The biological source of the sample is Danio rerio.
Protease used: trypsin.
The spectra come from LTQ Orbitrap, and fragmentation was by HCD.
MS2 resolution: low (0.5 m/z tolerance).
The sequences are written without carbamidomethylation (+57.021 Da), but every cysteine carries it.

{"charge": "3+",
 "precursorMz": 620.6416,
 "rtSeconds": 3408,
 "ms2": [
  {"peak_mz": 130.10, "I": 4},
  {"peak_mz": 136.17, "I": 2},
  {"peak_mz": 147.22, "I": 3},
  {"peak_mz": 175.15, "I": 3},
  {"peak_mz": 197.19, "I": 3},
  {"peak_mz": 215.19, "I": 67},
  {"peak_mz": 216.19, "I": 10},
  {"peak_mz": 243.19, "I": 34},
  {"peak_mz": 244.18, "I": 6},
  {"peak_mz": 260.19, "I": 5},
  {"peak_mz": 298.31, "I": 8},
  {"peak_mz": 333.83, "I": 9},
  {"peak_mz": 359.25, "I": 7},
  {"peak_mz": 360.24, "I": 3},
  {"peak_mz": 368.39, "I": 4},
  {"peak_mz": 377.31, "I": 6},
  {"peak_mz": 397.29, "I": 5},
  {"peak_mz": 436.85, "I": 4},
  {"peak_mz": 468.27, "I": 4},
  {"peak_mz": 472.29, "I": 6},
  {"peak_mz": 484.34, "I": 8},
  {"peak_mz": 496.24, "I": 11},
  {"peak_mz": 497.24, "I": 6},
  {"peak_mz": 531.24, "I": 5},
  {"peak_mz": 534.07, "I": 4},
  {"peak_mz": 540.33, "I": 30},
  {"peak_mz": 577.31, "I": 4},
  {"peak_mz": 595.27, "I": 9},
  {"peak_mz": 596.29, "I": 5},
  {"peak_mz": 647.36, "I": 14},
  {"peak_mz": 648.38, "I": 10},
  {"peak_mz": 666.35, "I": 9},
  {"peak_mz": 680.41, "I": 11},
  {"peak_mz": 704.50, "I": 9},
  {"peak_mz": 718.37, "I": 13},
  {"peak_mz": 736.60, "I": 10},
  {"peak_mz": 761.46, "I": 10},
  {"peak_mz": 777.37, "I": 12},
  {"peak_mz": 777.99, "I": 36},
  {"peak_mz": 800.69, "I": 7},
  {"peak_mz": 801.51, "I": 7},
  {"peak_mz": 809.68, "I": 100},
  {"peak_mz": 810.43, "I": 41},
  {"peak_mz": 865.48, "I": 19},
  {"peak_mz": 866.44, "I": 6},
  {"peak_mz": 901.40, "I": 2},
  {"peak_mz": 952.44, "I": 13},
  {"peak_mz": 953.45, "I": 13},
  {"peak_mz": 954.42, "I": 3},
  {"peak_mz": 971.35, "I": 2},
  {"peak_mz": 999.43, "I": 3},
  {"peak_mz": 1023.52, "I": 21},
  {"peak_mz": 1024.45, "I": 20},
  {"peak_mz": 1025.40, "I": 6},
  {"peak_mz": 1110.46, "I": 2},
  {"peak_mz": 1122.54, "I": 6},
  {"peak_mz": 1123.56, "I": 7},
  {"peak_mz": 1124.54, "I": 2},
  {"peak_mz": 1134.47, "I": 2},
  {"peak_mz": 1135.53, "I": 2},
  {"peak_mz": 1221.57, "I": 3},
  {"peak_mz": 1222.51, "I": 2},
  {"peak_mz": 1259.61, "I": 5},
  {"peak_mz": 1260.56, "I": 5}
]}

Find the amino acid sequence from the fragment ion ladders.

A neutral mass of 1858.903 Da follows from the precursor at m/z 620.6416 with charge 3+.

y series from the C-terminal end, starting value H2O + H+ (19.018):
y1 147.22: +128.20 = K/Q
y2 260.19: +112.97 = L/I
y3 397.29: +137.10 = H
y4 484.34: +87.05 = S
y5 647.36: +163.02 = Y
y6 718.37: +71.01 = A
y7 865.48: +147.11 = F
y8 952.44: +86.96 = S
y9 1023.52: +71.08 = A
y10 1122.54: +99.02 = V
y11 1259.61: +137.07 = H
From the final y ion to the full peptide (MH+): 600.30 = an unresolved gap

Sequence with mass gaps: <gap 600.30>HVASFAYSHL(K/Q). Each L may be isoleucine.

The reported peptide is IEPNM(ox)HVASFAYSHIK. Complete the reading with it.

600.30: IEPNM(ox), 600.258 by calculation
Peptide mass: 1858.904 Da (calculated).

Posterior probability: 99%
Peak assignments:
m/z 130.10: y1-NH3
m/z 136.17: Imm-Y
m/z 147.22: y1
m/z 215.19: a2
m/z 260.19: y2
m/z 397.29: y3
m/z 484.34: y4
m/z 540.33: y14^3
m/z 647.36: y5
m/z 718.37: y6
m/z 809.68: y14^2
m/z 865.48: y7
m/z 866.44: y7 iso1
m/z 952.44: y8
m/z 1023.52: y9
m/z 1122.54: y10
m/z 1259.61: y11
m/z 1260.56: y11 iso1